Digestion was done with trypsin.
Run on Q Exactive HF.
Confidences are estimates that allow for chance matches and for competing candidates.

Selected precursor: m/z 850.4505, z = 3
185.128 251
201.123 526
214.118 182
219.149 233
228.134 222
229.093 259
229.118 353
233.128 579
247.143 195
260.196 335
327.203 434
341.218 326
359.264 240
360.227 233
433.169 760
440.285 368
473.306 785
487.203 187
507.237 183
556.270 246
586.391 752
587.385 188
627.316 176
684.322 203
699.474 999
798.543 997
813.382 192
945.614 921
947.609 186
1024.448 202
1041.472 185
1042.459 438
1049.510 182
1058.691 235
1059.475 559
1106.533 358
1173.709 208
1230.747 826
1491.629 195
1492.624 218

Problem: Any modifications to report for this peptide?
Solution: Negative.

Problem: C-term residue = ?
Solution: Residue: lysine (K).

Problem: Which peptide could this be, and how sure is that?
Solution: LAGQGEAGFNGGPYGDLFVIINVLK
Estimated confidence: confident
Competing matches: n/a

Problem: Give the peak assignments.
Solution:
185.128: b2
201.123: DL-CO internal
214.118: NV internal
219.149: FV-CO internal
228.134: IN internal
229.093: NGG internal
229.118: DL internal
247.143: FV internal
260.196: y2
327.203: INV internal
341.218: IIN internal
359.264: y3
360.227: LFV internal
433.169: PYGD internal
440.285: VIIN internal
473.306: y4
556.270: b6
586.391: y5
627.316: b7
684.322: b8
699.474: y6
798.543: y7
813.382: b9-H2O
945.614: y8
1041.472: b12-H2O
1042.459: b12-NH3
1058.691: y9
1059.475: b12
1173.709: y10
1230.747: y11
1491.629: b16
1492.624: b16 isotope